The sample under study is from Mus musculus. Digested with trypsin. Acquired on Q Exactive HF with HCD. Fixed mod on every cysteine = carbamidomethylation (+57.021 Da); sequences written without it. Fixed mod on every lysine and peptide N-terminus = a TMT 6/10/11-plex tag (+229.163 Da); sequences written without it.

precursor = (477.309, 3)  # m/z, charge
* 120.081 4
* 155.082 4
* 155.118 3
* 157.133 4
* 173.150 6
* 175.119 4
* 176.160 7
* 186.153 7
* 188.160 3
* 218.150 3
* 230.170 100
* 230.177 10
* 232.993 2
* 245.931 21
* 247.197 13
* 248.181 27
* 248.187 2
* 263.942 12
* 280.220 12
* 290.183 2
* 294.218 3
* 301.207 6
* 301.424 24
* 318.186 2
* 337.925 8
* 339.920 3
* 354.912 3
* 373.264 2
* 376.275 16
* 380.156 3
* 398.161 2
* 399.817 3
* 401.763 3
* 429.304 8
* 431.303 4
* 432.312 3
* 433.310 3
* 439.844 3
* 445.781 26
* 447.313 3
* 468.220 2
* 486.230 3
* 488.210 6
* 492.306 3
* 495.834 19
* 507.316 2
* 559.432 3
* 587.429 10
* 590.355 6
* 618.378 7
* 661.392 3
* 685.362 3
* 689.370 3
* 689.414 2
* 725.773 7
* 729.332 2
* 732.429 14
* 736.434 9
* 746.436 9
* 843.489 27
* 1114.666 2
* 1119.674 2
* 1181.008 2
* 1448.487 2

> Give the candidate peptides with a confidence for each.
#1 KPGAGNAK	99%

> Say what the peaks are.
230.170 intact tag; 294.218 b1^2+; 376.275 y1; 429.304 y2-H2O; 447.313 y2; 492.306 b6^2+; 559.432 a1; 587.429 b1; 618.378 y4; 689.414 y5; 746.436 y6; 843.489 y7

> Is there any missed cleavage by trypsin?
No.

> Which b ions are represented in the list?
b1 and b6.

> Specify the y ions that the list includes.
y1, y2, y4, y5, y6 and y7.